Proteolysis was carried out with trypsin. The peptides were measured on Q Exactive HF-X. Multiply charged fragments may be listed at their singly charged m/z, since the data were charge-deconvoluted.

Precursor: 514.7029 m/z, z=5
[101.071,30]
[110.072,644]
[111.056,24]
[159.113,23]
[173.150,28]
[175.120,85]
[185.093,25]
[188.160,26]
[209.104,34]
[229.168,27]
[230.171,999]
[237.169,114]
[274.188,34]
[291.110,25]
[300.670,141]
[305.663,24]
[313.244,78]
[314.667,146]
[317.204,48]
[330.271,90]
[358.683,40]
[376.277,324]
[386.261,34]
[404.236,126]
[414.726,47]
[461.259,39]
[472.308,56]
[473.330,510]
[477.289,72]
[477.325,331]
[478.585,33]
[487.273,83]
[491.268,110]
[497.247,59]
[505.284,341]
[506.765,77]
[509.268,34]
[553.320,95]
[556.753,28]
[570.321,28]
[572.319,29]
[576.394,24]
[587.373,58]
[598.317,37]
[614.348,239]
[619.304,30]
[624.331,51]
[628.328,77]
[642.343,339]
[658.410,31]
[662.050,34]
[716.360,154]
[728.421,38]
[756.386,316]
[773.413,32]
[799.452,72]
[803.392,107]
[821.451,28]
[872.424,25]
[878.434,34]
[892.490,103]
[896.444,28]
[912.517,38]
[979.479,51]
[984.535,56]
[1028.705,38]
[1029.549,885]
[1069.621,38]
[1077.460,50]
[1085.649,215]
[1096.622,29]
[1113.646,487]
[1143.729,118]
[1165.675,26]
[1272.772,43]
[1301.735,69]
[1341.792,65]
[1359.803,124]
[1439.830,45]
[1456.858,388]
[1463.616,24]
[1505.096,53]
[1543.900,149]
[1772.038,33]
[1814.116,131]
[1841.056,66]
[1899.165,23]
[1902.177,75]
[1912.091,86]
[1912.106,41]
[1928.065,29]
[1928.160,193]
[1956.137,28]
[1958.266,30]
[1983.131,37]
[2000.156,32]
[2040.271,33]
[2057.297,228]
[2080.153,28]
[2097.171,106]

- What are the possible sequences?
  [+229.1629]-SSTHNK[+229.1629]PSEGK[+229.1629]AANPK[+229.1629], almost certain, 99%

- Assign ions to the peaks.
  110.072 imm(H)
185.093 internal-PS
230.171 cleaved tag
237.169 y2(2+)
317.204 b1
376.277 y1
404.236 b2
472.308 internal-NK[+229.1629]
473.330 y2
477.289 a3
487.273 b3-H2O
505.284 b3
587.373 y3
614.348 a4
624.331 b4-H2O
642.343 b4
658.410 y4
728.421 internal-PSEGK[+229.1629]
756.386 b5
799.452 internal-PSEGK[+229.1629]A
912.517 b11-NH3(2+)
1085.649 a6
1096.622 b6-NH3
1113.646 b6
1143.729 y7
1272.772 y8
1341.792 y9-H2O
1359.803 y9
1439.830 y10-NH3
1456.858 y10
1814.116 y11
1841.056 b11
1912.091 b12
1928.160 y12
1983.131 b13
2080.153 b14-NH3
2097.171 b14

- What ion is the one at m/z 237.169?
  mz=237.169; ion=y2(2+); description=the last 2 residues (PK), charge 2+

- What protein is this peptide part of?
  SPATS2-like protein (SPATS2L, Q9NUQ6), residues 391 to 406.

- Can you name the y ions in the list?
  y1, y2, y3, y4, y7, y8, y9, y10, y11 and y12.